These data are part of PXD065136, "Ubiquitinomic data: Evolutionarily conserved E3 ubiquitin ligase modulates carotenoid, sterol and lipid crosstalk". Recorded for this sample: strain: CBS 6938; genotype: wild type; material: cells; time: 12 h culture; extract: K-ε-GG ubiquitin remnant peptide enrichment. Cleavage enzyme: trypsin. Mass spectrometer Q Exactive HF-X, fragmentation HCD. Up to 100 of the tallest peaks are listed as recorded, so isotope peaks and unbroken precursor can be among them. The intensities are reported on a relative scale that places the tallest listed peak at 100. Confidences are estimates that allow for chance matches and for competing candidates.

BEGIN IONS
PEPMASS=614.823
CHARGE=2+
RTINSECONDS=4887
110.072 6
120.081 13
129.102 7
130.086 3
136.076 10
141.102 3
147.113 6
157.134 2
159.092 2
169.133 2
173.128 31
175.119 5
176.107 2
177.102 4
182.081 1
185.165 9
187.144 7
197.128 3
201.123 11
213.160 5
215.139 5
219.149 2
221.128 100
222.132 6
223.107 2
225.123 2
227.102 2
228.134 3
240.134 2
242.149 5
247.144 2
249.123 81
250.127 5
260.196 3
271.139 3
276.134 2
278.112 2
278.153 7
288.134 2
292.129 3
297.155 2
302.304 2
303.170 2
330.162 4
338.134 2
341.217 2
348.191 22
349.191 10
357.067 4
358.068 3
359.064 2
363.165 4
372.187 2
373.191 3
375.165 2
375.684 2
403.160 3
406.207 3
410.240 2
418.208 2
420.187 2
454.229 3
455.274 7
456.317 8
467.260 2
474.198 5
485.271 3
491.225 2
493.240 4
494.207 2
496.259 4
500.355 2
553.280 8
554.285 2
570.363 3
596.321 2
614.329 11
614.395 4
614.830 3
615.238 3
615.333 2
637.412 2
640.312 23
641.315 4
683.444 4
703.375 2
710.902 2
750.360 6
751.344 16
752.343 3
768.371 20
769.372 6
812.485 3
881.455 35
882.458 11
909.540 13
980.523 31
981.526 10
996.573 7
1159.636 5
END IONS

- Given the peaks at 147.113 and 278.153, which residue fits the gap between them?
  A gap of 131.040 fits methionine (M), residue mass 131.040.

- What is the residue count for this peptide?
  11 residues.

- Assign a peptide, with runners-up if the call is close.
  TFVIQSGFAMK [near certain, 99%]

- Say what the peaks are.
  Imm-F = 120.081; y1-H2O+ = 129.102; y1-NH3+ = 130.086; y1+ = 147.113; int VI-CO = 185.165; int VI = 213.160; int FV-CO = 219.149; a2+ = 221.128; a2+ isotope = 222.132; int IQ = 242.149; int FV = 247.144; b2+ = 249.123; b2+ isotope = 250.127; int GFA = 276.134; y2+ = 278.153; int SGF = 292.129; int VIQ = 341.217; b3+ = 348.191; int SGFA = 363.165; y7-H2O++ = 375.684; int QSGF = 420.187; y4+ = 496.259; y5+ = 553.280; y5+ isotope = 554.285; y6+ = 640.312; y6+ isotope = 641.315; y7-H2O+ = 750.360; y7-NH3+ = 751.344; y7-NH3+ isotope = 752.343; y7+ = 768.371; y7+ isotope = 769.372; y8+ = 881.455; y8+ isotope = 882.458; y9+ = 980.523; y9+ isotope = 981.526

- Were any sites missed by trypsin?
  Zero.